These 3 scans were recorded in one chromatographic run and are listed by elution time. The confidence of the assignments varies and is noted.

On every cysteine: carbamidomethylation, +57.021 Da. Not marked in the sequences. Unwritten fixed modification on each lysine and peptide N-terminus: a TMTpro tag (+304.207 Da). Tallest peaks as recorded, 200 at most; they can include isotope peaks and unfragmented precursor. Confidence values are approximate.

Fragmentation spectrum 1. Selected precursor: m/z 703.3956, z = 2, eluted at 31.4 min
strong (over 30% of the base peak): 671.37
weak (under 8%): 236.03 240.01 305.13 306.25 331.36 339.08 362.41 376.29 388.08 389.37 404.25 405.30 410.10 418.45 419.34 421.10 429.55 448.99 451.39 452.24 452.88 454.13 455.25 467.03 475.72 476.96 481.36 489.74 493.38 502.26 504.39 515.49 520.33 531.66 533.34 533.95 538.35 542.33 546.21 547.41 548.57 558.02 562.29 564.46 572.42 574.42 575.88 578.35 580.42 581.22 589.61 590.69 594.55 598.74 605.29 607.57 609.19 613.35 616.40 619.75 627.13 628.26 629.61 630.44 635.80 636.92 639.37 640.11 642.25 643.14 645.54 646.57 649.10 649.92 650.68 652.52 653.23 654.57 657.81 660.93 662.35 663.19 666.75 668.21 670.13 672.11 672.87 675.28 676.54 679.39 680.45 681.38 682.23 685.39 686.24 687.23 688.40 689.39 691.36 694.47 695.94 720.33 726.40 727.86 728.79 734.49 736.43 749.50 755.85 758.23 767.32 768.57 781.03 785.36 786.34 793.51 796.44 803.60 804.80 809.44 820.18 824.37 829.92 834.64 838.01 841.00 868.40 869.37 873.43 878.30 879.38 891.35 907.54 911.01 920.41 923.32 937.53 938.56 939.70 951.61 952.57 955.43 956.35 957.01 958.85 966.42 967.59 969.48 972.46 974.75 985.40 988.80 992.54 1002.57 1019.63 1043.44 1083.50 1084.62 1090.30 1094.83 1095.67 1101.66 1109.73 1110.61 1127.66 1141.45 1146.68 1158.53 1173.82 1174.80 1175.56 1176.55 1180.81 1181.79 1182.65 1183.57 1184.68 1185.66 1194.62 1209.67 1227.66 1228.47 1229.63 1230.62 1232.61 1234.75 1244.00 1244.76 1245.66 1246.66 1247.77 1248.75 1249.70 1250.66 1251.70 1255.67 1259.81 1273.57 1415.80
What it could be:
- VEM[Oxidation]STSK | probable, 90%
Molecular formula: C47[13C]14H106N10[15N]4O20S; Intensity explained: 9%; Bond coverage: 4 of 6; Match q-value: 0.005; Peptide ends: one end was not made by the enzyme; Residues whose order the peaks leave open: S4-S6
Peak assignments:
mz,ion
404.25,b1
405.30,b1 isotope
451.39,y1
452.24,y1 isotope
533.34,b2
662.35,b3-H2O
663.19,b3-H2O isotope
694.47,prec-H2O 2+
726.40,y4

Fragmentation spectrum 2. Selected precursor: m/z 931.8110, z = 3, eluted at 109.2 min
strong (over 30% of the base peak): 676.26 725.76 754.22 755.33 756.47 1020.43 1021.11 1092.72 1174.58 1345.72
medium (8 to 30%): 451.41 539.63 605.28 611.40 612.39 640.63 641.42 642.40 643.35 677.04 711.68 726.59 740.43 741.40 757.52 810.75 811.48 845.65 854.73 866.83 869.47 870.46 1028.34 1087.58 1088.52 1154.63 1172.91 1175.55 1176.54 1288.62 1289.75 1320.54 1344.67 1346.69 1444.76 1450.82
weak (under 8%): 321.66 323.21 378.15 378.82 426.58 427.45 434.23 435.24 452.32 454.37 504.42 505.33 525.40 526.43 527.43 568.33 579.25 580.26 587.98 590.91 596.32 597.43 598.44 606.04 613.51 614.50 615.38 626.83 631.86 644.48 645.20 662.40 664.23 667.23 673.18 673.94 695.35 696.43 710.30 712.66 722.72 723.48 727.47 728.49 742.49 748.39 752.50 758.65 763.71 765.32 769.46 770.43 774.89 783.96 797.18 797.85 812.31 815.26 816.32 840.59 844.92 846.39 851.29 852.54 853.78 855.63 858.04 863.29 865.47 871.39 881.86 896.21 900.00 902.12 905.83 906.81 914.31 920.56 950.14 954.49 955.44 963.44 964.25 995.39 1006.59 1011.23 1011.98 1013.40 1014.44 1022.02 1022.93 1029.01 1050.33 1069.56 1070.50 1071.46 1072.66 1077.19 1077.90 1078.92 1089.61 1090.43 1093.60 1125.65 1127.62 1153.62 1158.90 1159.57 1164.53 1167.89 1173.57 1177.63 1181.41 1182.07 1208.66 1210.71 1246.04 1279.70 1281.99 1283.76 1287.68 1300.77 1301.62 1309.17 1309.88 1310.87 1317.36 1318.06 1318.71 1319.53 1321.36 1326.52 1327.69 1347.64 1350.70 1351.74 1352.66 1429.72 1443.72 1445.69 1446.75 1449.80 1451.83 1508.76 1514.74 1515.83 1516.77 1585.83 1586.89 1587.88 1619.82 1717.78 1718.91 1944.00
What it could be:
- EAHLPPGAMAAVGLSW[Dioxidation]EECK | probable, 90%
Molecular formula: C110[13C]14H195N27[15N]4O37S2; Intensity explained: 43%; Bond coverage: 17 of 19; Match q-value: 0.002; Residues whose order the peaks leave open: E1-A2, P6-G7
Peak assignments:
mz,ion
451.41,y1
452.32,y1 isotope
505.33,b2
539.63,b8 2+
605.28,b9 2+
611.40,y2
612.39,y2 isotope
640.63,b10 2+
642.40,b3
643.35,b3 isotope
676.26,b11 2+
725.76,b12 2+
740.43,y3
741.40,y3 isotope
754.22,b13 2+
755.33,b4
756.47,b4 isotope
810.75,b14 2+
852.54,b5
869.47,y4
1006.59,b7
1020.43,y16 2+
1069.56,y5-H2O
1070.50,y5-NH3
1087.58,y5
1174.58,y6
1175.55,y6 isotope
1279.70,b10
1287.68,y7
1327.69,y8-NH3
1344.67,y8
1350.70,b11
1443.72,y9
1449.80,b12
1514.74,y10
1585.83,y11

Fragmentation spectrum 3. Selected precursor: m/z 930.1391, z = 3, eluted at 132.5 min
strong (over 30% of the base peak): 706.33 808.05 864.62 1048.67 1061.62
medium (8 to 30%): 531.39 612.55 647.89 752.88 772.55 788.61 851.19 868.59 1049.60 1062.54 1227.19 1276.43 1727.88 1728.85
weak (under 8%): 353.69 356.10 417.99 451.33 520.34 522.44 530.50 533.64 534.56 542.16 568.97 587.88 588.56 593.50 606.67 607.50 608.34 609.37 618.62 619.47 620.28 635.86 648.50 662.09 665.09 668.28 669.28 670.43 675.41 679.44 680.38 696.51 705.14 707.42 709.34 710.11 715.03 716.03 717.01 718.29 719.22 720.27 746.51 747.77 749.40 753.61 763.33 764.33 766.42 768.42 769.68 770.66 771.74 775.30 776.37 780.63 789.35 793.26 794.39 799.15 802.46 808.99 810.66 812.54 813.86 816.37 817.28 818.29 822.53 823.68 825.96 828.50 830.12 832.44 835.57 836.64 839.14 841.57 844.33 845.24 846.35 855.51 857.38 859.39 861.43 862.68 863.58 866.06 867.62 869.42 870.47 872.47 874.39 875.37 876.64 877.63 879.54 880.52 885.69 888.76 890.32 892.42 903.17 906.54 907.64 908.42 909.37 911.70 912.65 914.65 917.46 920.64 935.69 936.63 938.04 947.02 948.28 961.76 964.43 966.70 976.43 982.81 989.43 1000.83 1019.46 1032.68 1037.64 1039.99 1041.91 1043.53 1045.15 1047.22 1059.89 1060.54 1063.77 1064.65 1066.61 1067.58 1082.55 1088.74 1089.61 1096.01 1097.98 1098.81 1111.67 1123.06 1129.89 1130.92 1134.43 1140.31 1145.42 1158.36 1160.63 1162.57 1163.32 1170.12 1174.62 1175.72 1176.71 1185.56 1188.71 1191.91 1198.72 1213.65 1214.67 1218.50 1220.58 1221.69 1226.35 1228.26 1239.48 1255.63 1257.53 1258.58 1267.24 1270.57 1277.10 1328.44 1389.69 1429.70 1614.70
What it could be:
- N[Deamidated]GMTLLMM[Oxidation]GSADALPEEPSAK | uncertain, 45%
- N[Deamidated]GMTLLM[Oxidation]MGSADALPEEPSAK | outside chance, 35%
- N[Deamidated]GM[Oxidation]TLLMMGSADALPEEPSAK | outside chance, 15%
The site of the modification is ambiguous.
Peak assignments for the leading candidate:
mz,ion
451.33,y1
522.44,y2
531.39,y7 2+
609.37,y3
706.33,y4
707.42,y4 isotope
772.55,b12 2+
788.61,y13 2+
808.05,b13 2+
822.53,b5
823.68,b5 isotope
835.57,y5
864.62,b14 2+
935.69,b6
936.63,b6 isotope
1048.67,b7-H2O
1061.62,y7
1062.54,y7 isotope
1066.61,b7
1067.58,b7 isotope
1174.62,y8
1175.72,y8 isotope
1213.65,b8
1214.67,b8 isotope
1614.70,b13
1727.88,b14
1728.85,b14 isotope

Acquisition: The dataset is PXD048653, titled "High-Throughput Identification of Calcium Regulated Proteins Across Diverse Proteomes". organism=Homo sapiens. Proteome integral solubility alteration (PISA) thermal stability assays were used to find proteins whose thermostability changes with calcium, across human cell lysate, yeast lysate and mouse mitochondria. In these runs, HEK293T lysates treated with EGTA, calcium, magnesium or calcium plus magnesium were heated over a 42-62 °C gradient, and the soluble fractions were TMTpro-multiplexed and fractionated. The sample: strain: HEK293T; material: cell lysate, soluble fraction after heating; treatment: thermal gradient 42-62 °C (PISA); fraction: 3. The proteins underwent trypsin digestion. The fragmentation method was CID, and the measurements were made on Orbitrap Eclipse. Fragment m/z values are accurate only to about 0.5.